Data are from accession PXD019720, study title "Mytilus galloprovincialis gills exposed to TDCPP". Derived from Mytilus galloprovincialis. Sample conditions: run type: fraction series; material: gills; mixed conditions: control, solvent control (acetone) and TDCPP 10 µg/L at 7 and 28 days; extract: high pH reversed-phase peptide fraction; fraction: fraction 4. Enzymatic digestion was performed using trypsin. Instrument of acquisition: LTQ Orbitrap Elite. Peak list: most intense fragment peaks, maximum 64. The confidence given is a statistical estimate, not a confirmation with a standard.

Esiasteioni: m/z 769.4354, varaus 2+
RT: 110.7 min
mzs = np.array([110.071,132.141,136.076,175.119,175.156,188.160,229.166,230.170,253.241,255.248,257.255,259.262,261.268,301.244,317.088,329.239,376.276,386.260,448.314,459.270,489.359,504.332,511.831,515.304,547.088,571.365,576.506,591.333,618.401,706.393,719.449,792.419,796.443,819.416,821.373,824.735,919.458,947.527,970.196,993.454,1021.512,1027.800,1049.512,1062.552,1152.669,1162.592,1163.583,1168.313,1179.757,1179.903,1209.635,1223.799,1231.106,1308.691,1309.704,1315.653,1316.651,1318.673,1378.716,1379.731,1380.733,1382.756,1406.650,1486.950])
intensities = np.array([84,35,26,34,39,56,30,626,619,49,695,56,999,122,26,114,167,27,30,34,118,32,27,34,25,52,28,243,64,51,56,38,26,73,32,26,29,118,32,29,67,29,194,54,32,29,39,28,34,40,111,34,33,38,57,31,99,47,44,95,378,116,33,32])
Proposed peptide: (tmt)-VFN(deam)GGNTEIK(tmt) (prob. 99%)
Modifications: a TMT 6/10/11-plex tag on the N-terminus, deamidation on N3 and a TMT 6/10/11-plex tag on K10
Molecular formula: C63[13C]8H114N14[15N]2O21
Monoisotopic mass: 1536.8554 Da
Precursor error: +0.6 ppm
Protein match: SCP domain-containing protein (MGAL_10B089594, A0A8B6ETA0)
Measured neutral mass: 1536.856 Da
Order taken from the database: G4-N6
Fragment assignments: 230.170 = cleaved tag; 301.244 = a(1); 329.239 = b(1); 376.276 = y(1); 448.314 = a(2); 489.359 = y(2); 591.333 = b(3); 618.401 = y(3); 719.449 = y(4); 819.416 = b(6); 947.527 = y(7); 1021.512 = a(8); 1049.512 = b(8); 1062.552 = y(8); 1162.592 = b(9); 1209.635 = y(9)